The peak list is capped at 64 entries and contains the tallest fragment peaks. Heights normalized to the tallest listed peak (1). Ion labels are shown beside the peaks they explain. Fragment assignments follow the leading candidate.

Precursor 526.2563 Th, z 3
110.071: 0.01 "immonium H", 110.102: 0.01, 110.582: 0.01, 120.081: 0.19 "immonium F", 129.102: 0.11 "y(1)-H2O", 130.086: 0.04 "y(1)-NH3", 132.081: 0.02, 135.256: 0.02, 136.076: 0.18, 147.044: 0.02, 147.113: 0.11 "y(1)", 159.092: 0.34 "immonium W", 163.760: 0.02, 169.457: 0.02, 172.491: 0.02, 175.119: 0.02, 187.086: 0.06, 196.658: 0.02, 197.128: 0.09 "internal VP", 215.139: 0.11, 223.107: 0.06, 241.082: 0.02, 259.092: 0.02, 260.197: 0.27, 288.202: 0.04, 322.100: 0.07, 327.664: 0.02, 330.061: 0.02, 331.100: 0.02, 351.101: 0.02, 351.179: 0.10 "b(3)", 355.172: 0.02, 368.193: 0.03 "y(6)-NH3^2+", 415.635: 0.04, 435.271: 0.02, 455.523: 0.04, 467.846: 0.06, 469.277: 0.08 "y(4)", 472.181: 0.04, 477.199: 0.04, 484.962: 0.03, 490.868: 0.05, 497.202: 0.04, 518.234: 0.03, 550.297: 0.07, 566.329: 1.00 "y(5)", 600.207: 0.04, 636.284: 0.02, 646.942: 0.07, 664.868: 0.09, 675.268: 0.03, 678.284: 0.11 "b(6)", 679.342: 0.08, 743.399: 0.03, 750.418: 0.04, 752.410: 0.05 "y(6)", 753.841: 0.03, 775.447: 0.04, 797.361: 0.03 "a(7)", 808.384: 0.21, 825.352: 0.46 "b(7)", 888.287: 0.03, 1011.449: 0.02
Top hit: NHVPDDFWPPQPK
Estimated confidence: 0.99
Other contenders: none close
Elemental formula: C74H101N19O20
Monoisotopic mass: 1575.7470 Da
Error: +0.0 ppm
Protein match: Protein flightless-1 homolog (Flii, Q9JJ28)
Organism: Mus musculus
Measured neutral mass: 1575.747 Da
Stretches of unproven order: N1-V3, P4-D6, P10-P12

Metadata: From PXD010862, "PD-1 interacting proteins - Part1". Species sampled: Mus musculus. Sample details: material: CD4+ effector T cells; extract: Strep-Tactin affinity purification of PD-1 complexes. The protein sample was treated with trypsin for digestion. Instrument for these spectra: Orbitrap Fusion Lumos. The peak lists were processed by MaxQuant, which moves fragments of known charge to their 1+ m/z.